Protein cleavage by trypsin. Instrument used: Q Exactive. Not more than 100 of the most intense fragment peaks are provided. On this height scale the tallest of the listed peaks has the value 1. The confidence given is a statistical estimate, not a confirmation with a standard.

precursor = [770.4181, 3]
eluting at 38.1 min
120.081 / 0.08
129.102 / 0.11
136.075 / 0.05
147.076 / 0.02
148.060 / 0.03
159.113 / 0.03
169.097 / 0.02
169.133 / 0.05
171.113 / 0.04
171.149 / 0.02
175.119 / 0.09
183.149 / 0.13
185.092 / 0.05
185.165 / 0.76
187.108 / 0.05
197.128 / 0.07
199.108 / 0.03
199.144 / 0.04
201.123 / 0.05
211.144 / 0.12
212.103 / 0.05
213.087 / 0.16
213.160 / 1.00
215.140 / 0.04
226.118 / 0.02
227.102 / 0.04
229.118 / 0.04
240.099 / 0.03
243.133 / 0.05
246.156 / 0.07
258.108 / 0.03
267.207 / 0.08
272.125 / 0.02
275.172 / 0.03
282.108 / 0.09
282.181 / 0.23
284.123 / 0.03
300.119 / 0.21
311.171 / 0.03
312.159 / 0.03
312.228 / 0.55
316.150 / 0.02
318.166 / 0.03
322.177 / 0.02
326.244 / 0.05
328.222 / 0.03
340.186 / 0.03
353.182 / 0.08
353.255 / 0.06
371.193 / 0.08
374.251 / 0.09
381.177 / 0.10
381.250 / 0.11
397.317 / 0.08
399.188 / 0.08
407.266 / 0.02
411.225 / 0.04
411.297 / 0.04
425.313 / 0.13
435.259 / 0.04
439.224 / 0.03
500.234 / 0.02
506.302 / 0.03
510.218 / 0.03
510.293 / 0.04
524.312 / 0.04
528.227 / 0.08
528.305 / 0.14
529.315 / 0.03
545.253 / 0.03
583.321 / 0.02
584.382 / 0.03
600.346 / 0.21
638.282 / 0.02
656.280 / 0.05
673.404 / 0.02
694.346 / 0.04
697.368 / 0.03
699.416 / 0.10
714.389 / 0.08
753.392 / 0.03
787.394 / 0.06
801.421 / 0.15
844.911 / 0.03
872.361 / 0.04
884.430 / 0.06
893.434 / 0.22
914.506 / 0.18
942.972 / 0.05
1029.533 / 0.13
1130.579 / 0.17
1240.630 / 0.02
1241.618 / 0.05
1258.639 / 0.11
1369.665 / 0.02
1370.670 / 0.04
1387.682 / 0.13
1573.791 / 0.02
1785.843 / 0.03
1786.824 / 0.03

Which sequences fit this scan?
LVVIVPDSVEQTDLSNPEKAR
Reliability: high

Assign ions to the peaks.
int. SV-CO: 159.113
int. SV-H2O: 169.097
int. VP-CO: 169.133
int. VV-CO: 171.149
y1: 175.119
int. PD-CO: 185.092
a2: 185.165
int. SV: 187.108
int. VP: 197.128
int. PE-CO: 199.108
int. VV: 199.144
int. LS: 201.123
int. NP: 212.103
int. PD: 213.087
b2: 213.160
int. PE: 227.102
int. VE: 229.118
int. EQ-H2O: 240.099
y2: 246.156
int. EQ: 258.108
int. PDS-H2O: 282.108
int. PDS: 300.119
b3: 312.228
int. SVE: 316.150
y3: 374.251
a4: 397.317
int. VPDS: 399.188
int. VVIV: 411.297
b4: 425.313
int. PDSVE: 528.227
y5-NH3: 583.321
y5: 600.346
y12^2+: 694.346
y6-NH3: 697.368
y6: 714.389
y14^2+: 787.394
y7: 801.421
y15^2+: 844.911
y16-H2O^2+: 884.430
y16^2+: 893.434
y8: 914.506
y17^2+: 942.972
y9: 1029.533
y10: 1130.579
y11-H2O: 1240.630
y11-NH3: 1241.618
y11: 1258.639
y12-H2O: 1369.665
y12-H2O isotope: 1370.670
y12: 1387.682
y14: 1573.791

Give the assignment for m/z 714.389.
The identity of the m/z 714.389 peak is y6: the last 6 residues (NPEKAR), charge 1+.